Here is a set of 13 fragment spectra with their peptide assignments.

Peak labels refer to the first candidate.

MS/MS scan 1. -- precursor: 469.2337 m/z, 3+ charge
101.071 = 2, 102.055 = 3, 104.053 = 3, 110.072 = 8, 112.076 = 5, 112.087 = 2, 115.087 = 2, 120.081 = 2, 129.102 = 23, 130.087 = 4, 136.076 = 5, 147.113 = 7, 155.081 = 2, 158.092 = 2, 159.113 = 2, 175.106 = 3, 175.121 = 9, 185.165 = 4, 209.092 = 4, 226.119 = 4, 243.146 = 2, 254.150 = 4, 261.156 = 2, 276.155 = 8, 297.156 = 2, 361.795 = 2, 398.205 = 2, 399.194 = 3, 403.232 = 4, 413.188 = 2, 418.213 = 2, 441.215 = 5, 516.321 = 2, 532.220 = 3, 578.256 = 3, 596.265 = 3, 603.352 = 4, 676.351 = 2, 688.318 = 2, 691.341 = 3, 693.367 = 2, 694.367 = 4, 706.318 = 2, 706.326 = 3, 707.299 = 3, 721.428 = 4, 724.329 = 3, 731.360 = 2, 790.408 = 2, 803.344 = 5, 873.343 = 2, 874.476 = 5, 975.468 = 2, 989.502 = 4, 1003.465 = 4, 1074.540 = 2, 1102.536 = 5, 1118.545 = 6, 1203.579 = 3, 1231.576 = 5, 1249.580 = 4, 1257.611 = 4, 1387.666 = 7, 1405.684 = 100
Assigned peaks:
ion	m/z
imm(E)	102.055
imm(M)	104.053
imm(R-NH3)	112.087
y1-NH3	158.092
y1	175.121
y3	403.232
y4	516.321
b4	532.220
y5	603.352
b5	688.318
b6	803.344
b7-NH3	873.343
y7	874.476
a8	975.468
y8	989.502
b8	1003.465
a9	1074.540
b9	1102.536
y9	1118.545
a10	1203.579
b10	1231.576
y10-NH3	1257.611
p	1405.684
Top hit: MREDRDSLVER
P(correct): 99%
Not ruled out: nothing close
PTMs: none
Calculated mass: 1404.6780 Da

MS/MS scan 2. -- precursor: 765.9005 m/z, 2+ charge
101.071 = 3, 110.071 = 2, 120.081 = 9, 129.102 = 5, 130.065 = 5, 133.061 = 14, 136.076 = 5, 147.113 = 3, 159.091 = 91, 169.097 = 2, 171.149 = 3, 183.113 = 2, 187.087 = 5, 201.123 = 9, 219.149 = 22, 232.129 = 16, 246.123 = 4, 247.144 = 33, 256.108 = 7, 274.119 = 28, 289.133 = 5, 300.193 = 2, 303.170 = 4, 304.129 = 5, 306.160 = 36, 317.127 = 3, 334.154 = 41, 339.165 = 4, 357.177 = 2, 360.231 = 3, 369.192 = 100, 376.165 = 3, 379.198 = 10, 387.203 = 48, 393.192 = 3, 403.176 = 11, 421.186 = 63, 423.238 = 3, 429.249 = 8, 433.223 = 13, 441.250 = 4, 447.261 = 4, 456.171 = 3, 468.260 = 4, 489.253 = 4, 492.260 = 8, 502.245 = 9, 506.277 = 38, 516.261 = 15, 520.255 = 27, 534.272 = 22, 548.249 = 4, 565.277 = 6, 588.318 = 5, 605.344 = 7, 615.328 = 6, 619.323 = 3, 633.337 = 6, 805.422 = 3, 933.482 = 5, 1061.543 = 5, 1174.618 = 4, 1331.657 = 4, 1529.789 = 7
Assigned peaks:
ion	m/z
imm(Q)	101.071
y2-NH3	289.133
y2	306.160
DQL internal	357.177
y3-H2O	403.176
y3	421.186
y4-H2O	502.245
b9++	506.277
y4	520.255
y5-H2O	615.328
y5	633.337
Top hit: KIADQLDNIVDMR
P(correct): 90%
Not ruled out: nothing close
PTMs: none
Calculated mass: 1529.7872 Da

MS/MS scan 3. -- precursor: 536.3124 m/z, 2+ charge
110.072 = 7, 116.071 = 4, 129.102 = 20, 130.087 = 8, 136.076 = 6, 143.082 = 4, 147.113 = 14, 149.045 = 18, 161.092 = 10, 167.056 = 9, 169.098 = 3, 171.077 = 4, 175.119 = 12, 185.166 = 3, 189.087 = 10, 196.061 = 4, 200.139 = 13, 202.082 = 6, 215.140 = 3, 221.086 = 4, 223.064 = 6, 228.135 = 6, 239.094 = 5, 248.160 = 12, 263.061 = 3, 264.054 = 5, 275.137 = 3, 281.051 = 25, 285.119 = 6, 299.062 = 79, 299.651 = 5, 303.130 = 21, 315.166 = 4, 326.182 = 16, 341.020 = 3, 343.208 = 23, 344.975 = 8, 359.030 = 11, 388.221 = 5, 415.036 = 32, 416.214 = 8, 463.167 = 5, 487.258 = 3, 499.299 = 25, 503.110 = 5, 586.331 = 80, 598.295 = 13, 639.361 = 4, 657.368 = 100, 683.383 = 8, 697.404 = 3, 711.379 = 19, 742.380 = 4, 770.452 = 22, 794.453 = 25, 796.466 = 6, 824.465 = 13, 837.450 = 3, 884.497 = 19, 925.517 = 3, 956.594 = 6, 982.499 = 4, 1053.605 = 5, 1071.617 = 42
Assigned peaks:
ion	m/z
y1-H2O	129.102
y1-NH3	130.087
y1	147.113
y2	248.160
b5++	299.651
b5	598.295
a6	683.383
b6	711.379
a7	796.466
b7	824.465
b8	925.517
y8	956.594
p	1071.617
Top hit: DRTPQILTK
P(correct): 90%
Not ruled out: nothing close
PTMs: none
Calculated mass: 1070.6084 Da

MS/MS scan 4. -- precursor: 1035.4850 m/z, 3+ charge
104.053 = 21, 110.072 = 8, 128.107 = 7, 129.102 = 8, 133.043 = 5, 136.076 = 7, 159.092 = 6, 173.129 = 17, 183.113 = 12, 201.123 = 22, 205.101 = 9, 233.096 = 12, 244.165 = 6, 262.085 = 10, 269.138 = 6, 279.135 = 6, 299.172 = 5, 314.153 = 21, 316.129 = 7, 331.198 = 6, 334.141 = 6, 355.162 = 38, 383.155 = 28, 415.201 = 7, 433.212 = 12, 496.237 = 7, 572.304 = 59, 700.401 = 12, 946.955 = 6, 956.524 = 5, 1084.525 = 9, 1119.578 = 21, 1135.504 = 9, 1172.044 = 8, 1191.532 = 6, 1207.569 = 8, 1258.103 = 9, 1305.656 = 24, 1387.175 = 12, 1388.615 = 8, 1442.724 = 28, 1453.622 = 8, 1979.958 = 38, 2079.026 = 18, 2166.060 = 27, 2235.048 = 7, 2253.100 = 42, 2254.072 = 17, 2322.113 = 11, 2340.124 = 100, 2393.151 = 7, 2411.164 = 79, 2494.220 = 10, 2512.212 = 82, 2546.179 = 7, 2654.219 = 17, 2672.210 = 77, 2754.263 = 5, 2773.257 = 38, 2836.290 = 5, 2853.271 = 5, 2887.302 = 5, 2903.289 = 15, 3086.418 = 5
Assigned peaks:
ion	m/z
imm(M)	104.053
imm(H)	110.072
y1-H2O	129.102
imm(C(cam))	133.043
imm(Y)	136.076
imm(W)	159.092
a2	173.129
b2-H2O	183.113
b2	201.123
TM-CO internal	205.101
TM internal	233.096
y2	244.165
TC[+57.0215] internal	262.085
b3-H2O	314.153
y3	331.198
TMT internal	334.141
b4-H2O	415.201
b4	433.212
y6	572.304
y7	700.401
y9	956.524
y10	1119.578
y11	1305.656
y12	1442.724
y17	1979.958
y18	2079.026
y19	2166.060
y20	2253.100
y21-H2O	2322.113
y21	2340.124
y22-H2O	2393.151
y22	2411.164
y23	2512.212
y24-H2O	2654.219
y26-NH3	2887.302
Top hit: VTMTC[+57.0215]TASSSVSSSYLHWYQQKPGSSPK
P(correct): 99%
Not ruled out: nothing close
PTMs: carbamidomethylation on C5
Calculated mass: 3103.4379 Da

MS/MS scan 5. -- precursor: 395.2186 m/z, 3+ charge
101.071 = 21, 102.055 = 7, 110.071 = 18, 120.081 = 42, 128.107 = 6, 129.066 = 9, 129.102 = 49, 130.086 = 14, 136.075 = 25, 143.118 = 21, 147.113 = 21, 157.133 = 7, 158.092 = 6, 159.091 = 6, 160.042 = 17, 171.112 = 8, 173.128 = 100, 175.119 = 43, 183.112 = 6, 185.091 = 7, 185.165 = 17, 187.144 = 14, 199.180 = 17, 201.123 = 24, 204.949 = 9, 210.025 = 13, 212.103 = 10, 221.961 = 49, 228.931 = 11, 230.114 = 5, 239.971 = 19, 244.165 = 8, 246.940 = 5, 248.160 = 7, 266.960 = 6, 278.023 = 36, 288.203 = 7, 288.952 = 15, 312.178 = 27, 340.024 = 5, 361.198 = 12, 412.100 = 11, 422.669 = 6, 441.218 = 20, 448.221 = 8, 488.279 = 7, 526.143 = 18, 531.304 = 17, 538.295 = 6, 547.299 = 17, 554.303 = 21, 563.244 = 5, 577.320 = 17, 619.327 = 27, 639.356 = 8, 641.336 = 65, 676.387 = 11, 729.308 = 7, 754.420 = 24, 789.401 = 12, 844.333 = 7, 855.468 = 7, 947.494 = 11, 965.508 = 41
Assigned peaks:
ion	m/z
imm(Q)	101.071
imm(E)	102.055
imm(H)	110.071
y1-NH3	158.092
a2	173.128
y1	175.119
b2-H2O	183.112
b2	201.123
y2	312.178
y3	441.218
y4	554.303
y5	641.336
y6	754.420
y7	855.468
y8-H2O	965.508
Top hit: TVQTLSLEHR
P(correct): 99%
Not ruled out: nothing close
PTMs: none
Calculated mass: 1182.6357 Da

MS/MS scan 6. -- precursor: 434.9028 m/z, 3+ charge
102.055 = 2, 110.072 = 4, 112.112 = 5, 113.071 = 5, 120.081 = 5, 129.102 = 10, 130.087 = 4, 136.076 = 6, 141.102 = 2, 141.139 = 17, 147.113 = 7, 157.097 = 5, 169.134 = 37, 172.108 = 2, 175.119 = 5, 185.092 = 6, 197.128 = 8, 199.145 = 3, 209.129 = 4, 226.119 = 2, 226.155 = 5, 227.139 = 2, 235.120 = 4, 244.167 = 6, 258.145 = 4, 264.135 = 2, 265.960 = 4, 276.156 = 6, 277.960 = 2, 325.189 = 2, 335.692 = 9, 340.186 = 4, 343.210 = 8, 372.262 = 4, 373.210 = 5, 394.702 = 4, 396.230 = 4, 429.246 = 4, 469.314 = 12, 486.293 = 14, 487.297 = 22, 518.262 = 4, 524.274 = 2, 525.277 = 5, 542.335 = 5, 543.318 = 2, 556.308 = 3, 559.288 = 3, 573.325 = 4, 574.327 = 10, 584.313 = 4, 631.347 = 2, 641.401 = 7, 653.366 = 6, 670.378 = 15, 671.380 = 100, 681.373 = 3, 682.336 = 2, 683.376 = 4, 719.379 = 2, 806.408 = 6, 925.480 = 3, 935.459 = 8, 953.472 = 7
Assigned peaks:
ion	m/z
imm(E)	102.055
y1-H2O	129.102
y1-NH3	130.087
imm(Y)	136.076
y1	147.113
b2-NH3	209.129
b2	226.155
y2-H2O	258.145
y2	276.156
y3	373.210
y4	486.293
b4	518.262
y5	543.318
b5	631.347
Top hit: KPEYLEGLPEK
P(correct): 90%
Not ruled out: nothing close
PTMs: none
Calculated mass: 1301.6867 Da

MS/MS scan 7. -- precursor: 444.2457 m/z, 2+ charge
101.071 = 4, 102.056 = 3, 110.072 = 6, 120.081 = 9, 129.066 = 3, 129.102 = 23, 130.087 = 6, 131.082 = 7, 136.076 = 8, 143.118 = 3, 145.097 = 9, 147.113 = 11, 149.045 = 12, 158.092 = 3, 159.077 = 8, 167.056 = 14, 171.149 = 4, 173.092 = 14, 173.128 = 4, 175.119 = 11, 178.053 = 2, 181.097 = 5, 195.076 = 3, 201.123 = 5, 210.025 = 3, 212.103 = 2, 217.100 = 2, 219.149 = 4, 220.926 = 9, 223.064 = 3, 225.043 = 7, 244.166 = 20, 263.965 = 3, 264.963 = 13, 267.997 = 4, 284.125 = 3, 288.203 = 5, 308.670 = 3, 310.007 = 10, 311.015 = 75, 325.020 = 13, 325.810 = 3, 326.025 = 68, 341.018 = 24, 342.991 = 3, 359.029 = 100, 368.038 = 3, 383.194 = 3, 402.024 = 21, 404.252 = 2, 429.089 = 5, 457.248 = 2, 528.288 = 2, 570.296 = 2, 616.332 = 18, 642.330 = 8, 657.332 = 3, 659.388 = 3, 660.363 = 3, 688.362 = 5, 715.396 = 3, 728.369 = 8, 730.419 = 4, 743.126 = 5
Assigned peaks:
ion	m/z
y1-H2O	129.102
y1-NH3	130.087
a2	145.097
y1	147.113
b2	173.092
a3	244.166
y6++	308.670
y4	404.252
y6	616.332
y7	715.396
Top hit: TAVPDAVSK
P(correct): 90%
Not ruled out: nothing close
PTMs: none
Calculated mass: 886.4760 Da

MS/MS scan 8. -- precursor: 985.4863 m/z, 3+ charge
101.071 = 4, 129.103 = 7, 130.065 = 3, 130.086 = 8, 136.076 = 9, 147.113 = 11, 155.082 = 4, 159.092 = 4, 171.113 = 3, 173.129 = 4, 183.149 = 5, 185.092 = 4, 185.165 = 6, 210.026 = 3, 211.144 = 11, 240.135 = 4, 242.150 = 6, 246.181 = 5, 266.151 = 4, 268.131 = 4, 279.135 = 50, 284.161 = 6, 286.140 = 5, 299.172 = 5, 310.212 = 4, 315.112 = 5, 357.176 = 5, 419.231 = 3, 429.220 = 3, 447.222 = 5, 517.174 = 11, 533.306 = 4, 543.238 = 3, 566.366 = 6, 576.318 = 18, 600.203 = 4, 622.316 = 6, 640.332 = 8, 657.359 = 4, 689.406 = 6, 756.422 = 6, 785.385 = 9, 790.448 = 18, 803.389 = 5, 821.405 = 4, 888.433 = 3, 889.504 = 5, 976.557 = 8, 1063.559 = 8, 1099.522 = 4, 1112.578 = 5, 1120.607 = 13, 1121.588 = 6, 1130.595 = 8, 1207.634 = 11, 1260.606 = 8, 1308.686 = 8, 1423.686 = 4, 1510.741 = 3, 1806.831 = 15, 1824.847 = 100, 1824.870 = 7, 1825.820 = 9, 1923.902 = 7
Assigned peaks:
ion	m/z
y1-H2O	129.103
y1-NH3	130.086
imm(Y)	136.076
y1	147.113
PG internal	155.082
LG internal	171.113
PL-CO internal	183.149
b2-H2O	185.092
PL internal	211.144
y2	246.181
PSV-H2O internal	266.151
PSV internal	284.161
b3-H2O	286.140
PLV internal	310.212
PGC[+57.0215] internal	315.112
b4-H2O	357.176
PSVY internal	447.222
PGC[+57.0215]SD internal	517.174
y5	576.318
b7-H2O	640.332
PSVYPL internal	657.359
y6	689.406
y7	790.448
b8-H2O	803.389
b8	821.405
y8	889.504
y9	976.557
y11	1120.607
b11	1130.595
y12	1207.634
y13	1308.686
y15	1510.741
y18-H2O	1806.831
y18	1824.847
y19	1923.902
Top hit: TTTAPSVYPLVPGC[+57.0215]SDTSGSSVTLGC[+57.0215]LVK
P(correct): 99%
Not ruled out: nothing close
PTMs: carbamidomethylation on C14 and carbamidomethylation on C26
Calculated mass: 2953.4413 Da

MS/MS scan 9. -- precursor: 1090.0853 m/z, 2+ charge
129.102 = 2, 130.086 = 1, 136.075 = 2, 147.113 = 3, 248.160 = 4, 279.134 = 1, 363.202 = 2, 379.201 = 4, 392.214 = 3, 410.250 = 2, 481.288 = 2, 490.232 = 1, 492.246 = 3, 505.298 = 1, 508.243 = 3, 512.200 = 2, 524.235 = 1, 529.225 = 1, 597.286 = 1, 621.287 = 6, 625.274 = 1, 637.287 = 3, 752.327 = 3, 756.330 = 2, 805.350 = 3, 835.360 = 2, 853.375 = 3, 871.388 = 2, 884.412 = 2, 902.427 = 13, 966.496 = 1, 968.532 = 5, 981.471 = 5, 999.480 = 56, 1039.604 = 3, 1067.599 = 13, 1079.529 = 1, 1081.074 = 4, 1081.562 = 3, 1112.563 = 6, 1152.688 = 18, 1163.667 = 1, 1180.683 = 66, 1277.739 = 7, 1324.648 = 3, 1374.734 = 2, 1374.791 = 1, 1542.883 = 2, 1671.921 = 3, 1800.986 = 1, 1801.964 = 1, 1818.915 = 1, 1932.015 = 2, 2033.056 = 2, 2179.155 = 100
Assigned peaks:
ion	m/z
y1-H2O	129.102
y1-NH3	130.086
imm(Y)	136.075
y1	147.113
y2	248.160
PPPA internal	363.202
y3	379.201
b4	410.250
b5	481.288
y4-H2O	490.232
PPPAE internal	492.246
y4	508.243
PPAEE internal	524.235
PPPAEE internal	621.287
y5	637.287
y8-H2O	884.412
y8	902.427
b9	968.532
y9-H2O	981.471
y9	999.480
a10	1039.604
b10	1067.599
p-H2O++	1081.074
p-NH3++	1081.562
y10	1112.563
a11	1152.688
b11-NH3	1163.667
b11	1180.683
b12	1277.739
b13	1374.791
b15	1542.883
b16	1671.921
b18	1932.015
b19	2033.056
p	2179.155
Top hit: GPVRAPQVYVLPPPAEEMTK
P(correct): 99%
Not ruled out: nothing close
PTMs: none
Calculated mass: 2178.1507 Da

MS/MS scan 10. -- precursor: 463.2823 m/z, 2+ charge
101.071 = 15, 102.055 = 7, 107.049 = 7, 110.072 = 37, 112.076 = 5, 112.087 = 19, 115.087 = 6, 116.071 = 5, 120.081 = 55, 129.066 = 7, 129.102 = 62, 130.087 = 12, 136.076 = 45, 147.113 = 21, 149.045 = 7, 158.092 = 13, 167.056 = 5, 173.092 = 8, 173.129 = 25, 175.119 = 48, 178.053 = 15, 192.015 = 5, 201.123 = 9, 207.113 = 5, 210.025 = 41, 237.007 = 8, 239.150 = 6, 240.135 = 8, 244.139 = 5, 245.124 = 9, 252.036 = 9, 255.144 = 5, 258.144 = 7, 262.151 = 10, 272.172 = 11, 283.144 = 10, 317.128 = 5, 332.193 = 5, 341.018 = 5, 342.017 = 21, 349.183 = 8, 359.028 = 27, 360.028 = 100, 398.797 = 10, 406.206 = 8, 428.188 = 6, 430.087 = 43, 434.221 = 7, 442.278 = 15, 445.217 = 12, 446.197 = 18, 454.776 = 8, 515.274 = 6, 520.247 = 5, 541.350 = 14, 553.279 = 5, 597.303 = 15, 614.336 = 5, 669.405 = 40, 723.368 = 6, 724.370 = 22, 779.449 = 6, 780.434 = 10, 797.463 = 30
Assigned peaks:
ion	m/z
imm(Q)	101.071
imm(R-NH3)	112.087
y1-NH3	158.092
y1	175.119
b2-H2O	239.150
b2-NH3	240.135
y2-NH3	255.144
b5-H2O++	262.151
y2	272.172
y4	442.278
y5	541.350
y6	669.405
y7-NH3	780.434
y7	797.463
Top hit: KQQVGIPR
P(correct): 99%
Not ruled out: nothing close
PTMs: none
Calculated mass: 924.5505 Da

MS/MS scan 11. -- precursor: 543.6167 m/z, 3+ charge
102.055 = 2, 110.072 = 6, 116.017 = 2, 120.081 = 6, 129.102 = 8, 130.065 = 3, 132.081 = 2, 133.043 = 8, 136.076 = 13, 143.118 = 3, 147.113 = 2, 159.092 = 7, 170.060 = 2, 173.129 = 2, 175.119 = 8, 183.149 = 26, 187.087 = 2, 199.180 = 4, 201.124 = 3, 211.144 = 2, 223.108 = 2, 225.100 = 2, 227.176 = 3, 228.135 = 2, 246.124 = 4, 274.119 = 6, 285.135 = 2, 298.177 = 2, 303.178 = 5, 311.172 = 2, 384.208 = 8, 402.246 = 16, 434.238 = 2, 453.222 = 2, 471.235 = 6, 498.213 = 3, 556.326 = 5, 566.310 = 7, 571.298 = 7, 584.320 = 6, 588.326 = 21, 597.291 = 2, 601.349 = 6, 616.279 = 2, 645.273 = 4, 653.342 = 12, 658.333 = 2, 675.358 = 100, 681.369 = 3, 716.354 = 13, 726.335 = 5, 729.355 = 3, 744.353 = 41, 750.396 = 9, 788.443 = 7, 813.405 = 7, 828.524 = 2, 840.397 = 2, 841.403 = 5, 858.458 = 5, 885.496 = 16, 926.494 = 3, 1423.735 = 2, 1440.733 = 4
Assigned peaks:
ion	m/z
imm(H)	110.072
imm(F)	120.081
imm(C(cam))	133.043
imm(W)	159.092
SL-CO internal	173.129
y1	175.119
PI-CO internal	183.149
SL internal	201.124
PI internal	211.144
HS internal	225.100
VQ internal	228.135
SW-CO internal	246.124
SW internal	274.119
FH internal	285.135
PIS internal	298.177
y2	303.178
b3	384.208
y3	402.246
b4-H2O	453.222
b4	471.235
HSLC[+57.0215] internal	498.213
a5	556.326
b5-H2O	566.310
y4-NH3	571.298
b5	584.320
y4	588.326
y5-NH3	658.333
y5	675.358
a6	716.354
b6-H2O	726.335
b6	744.353
y6	788.443
a7	813.405
b7	841.403
y7	885.496
Top hit: VFHSLC[+57.0215]PISWVQR
P(correct): 99%
Not ruled out: nothing close
PTMs: carbamidomethylation on C6
Calculated mass: 1627.8293 Da

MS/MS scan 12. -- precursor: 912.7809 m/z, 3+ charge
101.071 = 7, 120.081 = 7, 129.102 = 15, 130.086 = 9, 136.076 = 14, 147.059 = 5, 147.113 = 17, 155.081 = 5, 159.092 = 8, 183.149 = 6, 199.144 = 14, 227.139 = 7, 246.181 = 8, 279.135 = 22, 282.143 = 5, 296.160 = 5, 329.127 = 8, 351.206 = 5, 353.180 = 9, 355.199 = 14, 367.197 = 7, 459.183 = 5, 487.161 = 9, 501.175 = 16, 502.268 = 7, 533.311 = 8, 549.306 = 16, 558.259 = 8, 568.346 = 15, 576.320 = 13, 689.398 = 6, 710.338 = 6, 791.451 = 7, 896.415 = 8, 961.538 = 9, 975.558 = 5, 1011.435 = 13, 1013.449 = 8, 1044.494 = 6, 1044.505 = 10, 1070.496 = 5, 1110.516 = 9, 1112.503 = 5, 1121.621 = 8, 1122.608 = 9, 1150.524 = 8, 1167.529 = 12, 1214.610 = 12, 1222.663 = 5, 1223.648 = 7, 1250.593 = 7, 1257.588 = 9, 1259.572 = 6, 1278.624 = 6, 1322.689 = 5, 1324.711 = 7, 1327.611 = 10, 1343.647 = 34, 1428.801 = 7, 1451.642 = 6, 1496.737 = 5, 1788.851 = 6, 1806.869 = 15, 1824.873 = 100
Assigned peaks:
ion	m/z
imm(Q)	101.071
y1-H2O	129.102
y1-NH3	130.086
imm(Y)	136.076
y1	147.113
imm(W)	159.092
y9	1013.449
b9	1044.505
y11	1167.529
b11	1214.610
b12	1343.647
Top hit: [-17.0265]-QRPGHGLEWIGEILPGSGTTNYNEK
P(correct): 90%
Not ruled out: nothing close
PTMs: cyclisation to pyroglutamate on the N-terminus
Calculated mass: 2735.3303 Da

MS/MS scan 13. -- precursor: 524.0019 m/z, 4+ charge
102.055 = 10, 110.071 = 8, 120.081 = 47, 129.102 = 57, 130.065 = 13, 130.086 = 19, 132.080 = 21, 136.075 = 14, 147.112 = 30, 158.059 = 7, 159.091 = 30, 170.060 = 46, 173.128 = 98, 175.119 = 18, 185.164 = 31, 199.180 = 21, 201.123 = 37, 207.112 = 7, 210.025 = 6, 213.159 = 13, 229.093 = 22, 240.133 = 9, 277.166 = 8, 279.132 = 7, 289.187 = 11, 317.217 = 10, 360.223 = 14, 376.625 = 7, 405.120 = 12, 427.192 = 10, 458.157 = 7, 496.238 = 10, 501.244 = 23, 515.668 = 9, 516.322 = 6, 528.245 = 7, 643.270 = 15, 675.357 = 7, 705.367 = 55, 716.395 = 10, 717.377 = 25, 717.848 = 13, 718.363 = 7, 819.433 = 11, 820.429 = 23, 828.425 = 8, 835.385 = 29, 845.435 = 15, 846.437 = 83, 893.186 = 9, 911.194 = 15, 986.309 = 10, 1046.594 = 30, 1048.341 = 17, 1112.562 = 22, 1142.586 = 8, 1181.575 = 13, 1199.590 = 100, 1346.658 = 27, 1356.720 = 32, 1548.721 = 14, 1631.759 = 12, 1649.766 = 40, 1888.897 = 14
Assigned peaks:
ion	m/z
imm(E)	102.055
imm(H)	110.071
imm(F)	120.081
y1-H2O	129.102
y1-NH3	130.086
y1	147.112
imm(W)	159.091
y3	317.217
b3-NH3	427.192
b4-NH3	528.245
b5-NH3	643.270
y9	1112.562
y10-H2O	1181.575
y10	1199.590
y11	1346.658
y13	1548.721
y14-H2O	1631.759
y14	1649.766
y16-H2O	1888.897
Top hit: WEKTDSFSC[+57.0215]NVRHEGLK
P(correct): 90%
Not ruled out: nothing close
PTMs: carbamidomethylation on C9
Calculated mass: 2091.9796 Da

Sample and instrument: Organism: Mus musculus. Peptides were produced with trypsin as the protease. Note that fragments of known charge are reported as if singly charged.